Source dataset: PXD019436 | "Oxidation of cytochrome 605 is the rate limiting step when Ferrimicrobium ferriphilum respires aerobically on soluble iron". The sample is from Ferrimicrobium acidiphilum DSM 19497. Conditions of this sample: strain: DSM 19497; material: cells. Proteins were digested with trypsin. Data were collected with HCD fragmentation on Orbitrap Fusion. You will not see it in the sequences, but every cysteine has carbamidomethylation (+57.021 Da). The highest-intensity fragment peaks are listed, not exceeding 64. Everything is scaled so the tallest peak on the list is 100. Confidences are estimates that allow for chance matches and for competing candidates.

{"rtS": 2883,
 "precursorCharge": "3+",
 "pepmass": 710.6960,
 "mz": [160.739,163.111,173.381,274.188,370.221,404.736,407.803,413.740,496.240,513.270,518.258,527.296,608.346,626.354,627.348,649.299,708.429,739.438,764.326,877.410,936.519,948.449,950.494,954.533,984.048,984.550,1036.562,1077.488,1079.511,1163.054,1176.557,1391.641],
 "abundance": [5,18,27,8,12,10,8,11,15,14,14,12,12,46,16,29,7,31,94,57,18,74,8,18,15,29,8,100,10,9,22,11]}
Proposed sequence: QALAEIISQVEALDMDEVR, high
Modifications: none
Molecular formula: C90H152N24O33S
Calculated monoisotopic mass: 2129.0674 Da
Error: -0.6 ppm
Intensity explained: 74%
Cleavages seen: 11 of 18
Residues whose order the peaks leave open: Q1-E5, S8-Q9, D16-E17, V18-R19
Assigned peaks: 274.188 -> y2, 496.240 -> b5-NH3, 513.270 -> b5, 518.258 -> y4, 608.346 -> b6-H2O, 626.354 -> b6, 649.299 -> y5, 739.438 -> b7, 764.326 -> y6, 877.410 -> y7, 936.519 -> b9-H2O, 948.449 -> y8, 954.533 -> b9, 1036.562 -> b10-NH3, 1077.488 -> y9, 1176.557 -> y10, 1391.641 -> y12